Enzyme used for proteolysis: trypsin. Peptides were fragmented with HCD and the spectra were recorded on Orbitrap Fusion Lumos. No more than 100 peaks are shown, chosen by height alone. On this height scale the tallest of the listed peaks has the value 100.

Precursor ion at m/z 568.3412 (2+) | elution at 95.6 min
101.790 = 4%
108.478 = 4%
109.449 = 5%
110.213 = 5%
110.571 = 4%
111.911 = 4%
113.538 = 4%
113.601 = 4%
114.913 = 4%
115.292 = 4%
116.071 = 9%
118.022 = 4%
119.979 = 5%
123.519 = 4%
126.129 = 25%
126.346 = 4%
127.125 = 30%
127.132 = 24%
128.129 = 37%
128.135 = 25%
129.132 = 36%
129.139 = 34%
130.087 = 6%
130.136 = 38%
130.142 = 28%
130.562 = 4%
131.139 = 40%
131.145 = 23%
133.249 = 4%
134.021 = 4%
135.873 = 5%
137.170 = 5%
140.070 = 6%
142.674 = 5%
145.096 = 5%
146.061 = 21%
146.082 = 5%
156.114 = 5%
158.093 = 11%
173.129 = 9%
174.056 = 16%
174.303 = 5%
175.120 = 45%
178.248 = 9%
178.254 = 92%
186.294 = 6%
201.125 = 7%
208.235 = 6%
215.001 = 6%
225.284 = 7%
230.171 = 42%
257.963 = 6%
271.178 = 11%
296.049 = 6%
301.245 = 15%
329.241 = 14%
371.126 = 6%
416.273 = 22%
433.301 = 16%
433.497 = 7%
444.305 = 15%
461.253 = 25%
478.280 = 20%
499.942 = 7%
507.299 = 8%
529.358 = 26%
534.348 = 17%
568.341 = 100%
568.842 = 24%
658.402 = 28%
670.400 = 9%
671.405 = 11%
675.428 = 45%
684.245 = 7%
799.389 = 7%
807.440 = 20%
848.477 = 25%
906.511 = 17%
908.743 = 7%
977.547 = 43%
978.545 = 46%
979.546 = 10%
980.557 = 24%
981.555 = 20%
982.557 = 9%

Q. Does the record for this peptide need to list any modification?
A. Yes, namely a TMT 6/10/11-plex tag on the N-terminus and oxidation to kynurenine on W5.

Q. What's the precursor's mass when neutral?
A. That works out to 1134.668 Da: (m/z − 1.00728) × 2.

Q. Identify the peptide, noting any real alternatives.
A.
* [TMT6plex]-VSLEW[Trp->Kynurenin]LR: highly likely

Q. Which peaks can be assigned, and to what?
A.
- 175.12: y1
- 478.28: y3
- 807.44: y6
- 329.24: b1
- 416.27: b2
- 529.36: b3
- 658.40: b4
- 848.48: b5
- 158.09: y1-NH3
- 271.18: y2-NH3
- 461.25: y3-NH3
- 301.25: a1
- 568.34: parent^2
- 230.17: tag ion
- 126.13: reporter ion
- 127.13: reporter ion
- 127.13: reporter ion
- 128.13: reporter ion
- 128.14: reporter ion
- 129.13: reporter ion
- 129.14: reporter ion
- 130.14: reporter ion
- 130.14: reporter ion
- 131.14: reporter ion
- 131.15: reporter ion
- 568.84: parent^2 isotope

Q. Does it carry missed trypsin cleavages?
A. There are none.